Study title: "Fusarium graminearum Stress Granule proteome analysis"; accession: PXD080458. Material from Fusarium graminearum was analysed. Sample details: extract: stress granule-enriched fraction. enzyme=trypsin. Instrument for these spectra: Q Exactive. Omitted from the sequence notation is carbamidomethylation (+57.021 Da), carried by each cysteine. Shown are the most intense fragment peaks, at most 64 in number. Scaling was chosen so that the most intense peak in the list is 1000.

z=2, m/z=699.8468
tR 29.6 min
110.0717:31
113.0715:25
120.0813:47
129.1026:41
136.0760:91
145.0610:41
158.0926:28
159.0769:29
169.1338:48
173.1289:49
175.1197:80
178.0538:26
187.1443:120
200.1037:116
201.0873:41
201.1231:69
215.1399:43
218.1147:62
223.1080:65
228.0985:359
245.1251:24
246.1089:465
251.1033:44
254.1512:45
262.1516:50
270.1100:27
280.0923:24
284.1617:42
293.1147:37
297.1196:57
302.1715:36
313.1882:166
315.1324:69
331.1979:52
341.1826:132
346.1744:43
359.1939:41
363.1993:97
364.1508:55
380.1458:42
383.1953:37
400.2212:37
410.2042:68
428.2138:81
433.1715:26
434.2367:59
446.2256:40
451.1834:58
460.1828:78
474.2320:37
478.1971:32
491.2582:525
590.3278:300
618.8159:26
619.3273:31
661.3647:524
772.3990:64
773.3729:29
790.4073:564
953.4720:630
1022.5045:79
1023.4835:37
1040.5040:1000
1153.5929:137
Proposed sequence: SGTLSYEAVGATSR 99%
Elemental formula: C58H95N17O23 | Matched intensity: 85% | Backbone bonds with an ion: 12 of 13 | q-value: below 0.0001 | From protein: CoA-binding domain-containing protein (FUG_LOCUS562576, A0A2H3GPW6) | Protein's organism: Gibberella zeae
Ion assignments: y_10 at 1040.50, y_9 at 953.47, y_8 at 790.41, y_5 at 491.26, y_7 at 661.36, b_3 at 246.11, b_3-H2O at 228.10, y_6 at 590.33, y_11 at 1153.59, b_4-H2O at 341.18, internal-TL-CO at 187.14, y_3 at 363.20, imm Y at 136.08, b_5-H2O at 428.21, y_1 at 175.12, internal-LS at 201.12, internal-SY-CO at 223.11, y_8-H2O at 772.40, a_3 at 218.11, y_4 at 434.24, internal-SYEA at 451.18, internal-YEA at 364.15, a_4 at 331.20, y_2 at 262.15, internal-LS-CO at 173.13, internal-SY at 251.10, y_3-NH3 at 346.17, internal-TL at 215.14, internal-TLS-H2O at 284.16, internal-SYE at 380.15, b_4 at 359.19, b_2 at 145.06, internal-EA at 201.09, b_5 at 446.23, y_5-NH3 at 474.23, y_10-NH3 at 1023.48, internal-YE at 293.11, internal-TLS at 302.17, internal-GT at 159.08, y_1-NH3 at 158.09, y_12-H2O++ at 618.82, y_2-NH3 at 245.13